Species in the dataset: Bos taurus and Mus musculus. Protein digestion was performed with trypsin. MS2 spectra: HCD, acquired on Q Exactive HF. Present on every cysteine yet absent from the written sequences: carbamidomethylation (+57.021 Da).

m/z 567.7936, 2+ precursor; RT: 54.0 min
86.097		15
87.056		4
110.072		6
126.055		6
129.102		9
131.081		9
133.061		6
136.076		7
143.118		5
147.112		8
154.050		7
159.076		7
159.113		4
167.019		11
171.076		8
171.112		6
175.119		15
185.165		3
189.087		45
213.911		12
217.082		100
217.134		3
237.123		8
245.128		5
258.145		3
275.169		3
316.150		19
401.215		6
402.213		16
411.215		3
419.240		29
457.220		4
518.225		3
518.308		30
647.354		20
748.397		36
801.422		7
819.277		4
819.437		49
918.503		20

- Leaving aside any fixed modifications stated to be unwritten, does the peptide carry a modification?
  The answer is no.

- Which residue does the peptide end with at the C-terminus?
  That is arginine (R).

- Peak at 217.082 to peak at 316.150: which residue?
  A residue mass of 99.068, that of valine (V), matches the observed gap of 99.068.

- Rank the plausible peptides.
  #1 SEVATEVPFR - 0.99

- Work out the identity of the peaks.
  175.119 -> y1 +R; 419.240 -> y3 +PF; 518.308 -> y4 +V; 647.354 -> y5 +E; 748.397 -> y6 +T; 819.437 -> y7 +A; 918.503 -> y8 +V; 217.082 -> b2 +SE; 316.150 -> b3 +V; 402.213 -> y3-NH3; 801.422 -> y7-H2O; 401.215 -> y7-H2O^2+; 189.087 -> a2; 143.118 -> int VA-CO; 171.112 -> int VA; 217.134 -> int PF-CO; 245.128 -> int PF

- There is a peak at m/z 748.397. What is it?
  m/z 748.397 is labelled y6, which refers to the last 6 residues (TEVPFR), charge 1+.